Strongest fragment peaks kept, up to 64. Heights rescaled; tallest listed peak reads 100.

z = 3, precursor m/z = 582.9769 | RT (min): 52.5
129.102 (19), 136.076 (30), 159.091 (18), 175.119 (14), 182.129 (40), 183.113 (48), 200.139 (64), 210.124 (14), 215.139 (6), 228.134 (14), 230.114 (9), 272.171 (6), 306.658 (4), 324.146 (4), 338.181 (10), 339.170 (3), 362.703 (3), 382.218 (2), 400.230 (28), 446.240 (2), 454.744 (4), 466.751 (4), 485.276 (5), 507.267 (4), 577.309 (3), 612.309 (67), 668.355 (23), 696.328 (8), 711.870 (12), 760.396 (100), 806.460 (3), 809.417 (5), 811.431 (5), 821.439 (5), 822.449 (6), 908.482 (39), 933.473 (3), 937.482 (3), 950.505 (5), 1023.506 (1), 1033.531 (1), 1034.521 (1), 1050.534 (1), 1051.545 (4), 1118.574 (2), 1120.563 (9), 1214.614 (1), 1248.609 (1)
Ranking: {"QVPSPLRELDPDQPR": "99%"}
Mods: none; Calculated monoisotopic mass: 1745.9060 Da; Precursor mass error: +1.6 ppm; Matched intensity: 53%; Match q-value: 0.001; Protein's organism: Mus musculus; Precursor neutral mass: 1745.909 Da
Fragment ions:
  175.119 y1+
  272.171 y2+
  400.230 y3+
  612.309 y5+
  306.658 y5++
  668.355 y11++
  711.870 y12++
  760.396 y13++
  507.267 y13+++
  228.134 b2+
  382.218 y3-H2O+
  210.124 b2-H2O+
  1118.574 b10-NH3+
  200.139 a2+

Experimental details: Sample species: Mus musculus. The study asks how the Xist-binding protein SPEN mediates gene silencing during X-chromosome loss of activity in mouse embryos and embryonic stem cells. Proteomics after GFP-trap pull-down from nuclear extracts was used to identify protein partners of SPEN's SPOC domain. Recorded for this sample: material: nuclear extract; extract: GFP-trap immunoprecipitate. Digestion enzyme: trypsin. Instrument: Q Exactive HF-X (fragmentation by HCD).